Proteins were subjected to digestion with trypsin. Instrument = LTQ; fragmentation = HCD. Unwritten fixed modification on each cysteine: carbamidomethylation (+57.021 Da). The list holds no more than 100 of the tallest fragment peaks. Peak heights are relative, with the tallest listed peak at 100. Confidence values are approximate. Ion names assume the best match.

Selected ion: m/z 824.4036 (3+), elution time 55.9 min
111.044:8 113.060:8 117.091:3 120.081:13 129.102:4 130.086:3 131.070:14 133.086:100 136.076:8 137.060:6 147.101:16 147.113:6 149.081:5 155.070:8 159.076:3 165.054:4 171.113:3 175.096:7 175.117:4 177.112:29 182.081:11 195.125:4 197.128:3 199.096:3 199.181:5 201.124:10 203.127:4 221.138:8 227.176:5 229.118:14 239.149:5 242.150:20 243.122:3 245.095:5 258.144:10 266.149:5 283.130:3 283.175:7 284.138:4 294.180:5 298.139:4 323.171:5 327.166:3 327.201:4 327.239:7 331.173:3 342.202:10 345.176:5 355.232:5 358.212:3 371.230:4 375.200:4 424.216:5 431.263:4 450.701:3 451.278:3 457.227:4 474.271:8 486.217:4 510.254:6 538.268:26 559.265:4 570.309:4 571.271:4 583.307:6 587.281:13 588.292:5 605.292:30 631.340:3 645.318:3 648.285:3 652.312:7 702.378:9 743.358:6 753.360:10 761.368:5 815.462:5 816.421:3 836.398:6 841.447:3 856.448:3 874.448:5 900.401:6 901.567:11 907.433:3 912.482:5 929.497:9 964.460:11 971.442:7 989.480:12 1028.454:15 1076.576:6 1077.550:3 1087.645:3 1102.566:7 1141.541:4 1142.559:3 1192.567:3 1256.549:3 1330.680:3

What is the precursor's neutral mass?
That works out to 2470.189 Da: (m/z − 1.00728) × 3.

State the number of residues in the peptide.
Number of residues: 23.

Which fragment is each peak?
y4 at 538.268 | int. LGA at 242.150 | y9 at 1028.454 | immonium F at 120.081 | b10 at 989.480 | y9-CH4SO at 964.460 | b3 at 258.144 | int. LLD at 342.202 | y6 at 753.360 | y4-CH4SO at 474.271 | y5 at 652.312 | y8 at 971.442 | b11 at 1102.566 | y7 at 900.401 | b8-H2O at 743.358 | y1 at 147.113 | y7-CH4SO at 836.398 | y2 at 294.180 | b9 at 874.448 | b8 at 761.368 | y16++ at 912.482 | b4 at 345.176 | int. DILD at 457.227 | y1-H2O at 129.102 | y10++ at 571.271 | y10 at 1141.541 | y8++ at 486.217 | y11-CH4SO at 1192.567 | y11 at 1256.549 | b4-H2O at 327.166 | y8-CH4SO at 907.433 | y1-NH3 at 130.086 | y7++ at 450.701 | b7 at 648.285 | b13 at 1330.680 | b9-H2O at 856.448

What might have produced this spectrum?
SGLSSDTLLDILDLGAM(ox)TNPM(ox)FK
Confidence: confident
Lower-ranked matches: -

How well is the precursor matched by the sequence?
The calculated m/z equals 824.4063; accordingly, the error equals -3.3 ppm.

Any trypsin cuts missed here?
None were missed.

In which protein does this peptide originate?
Glyoxylate/succinic semialdehyde reductase 1 (GLYR1, Q9LSV0), residues 194 to 216 (other genes whose proteins hold it: 1).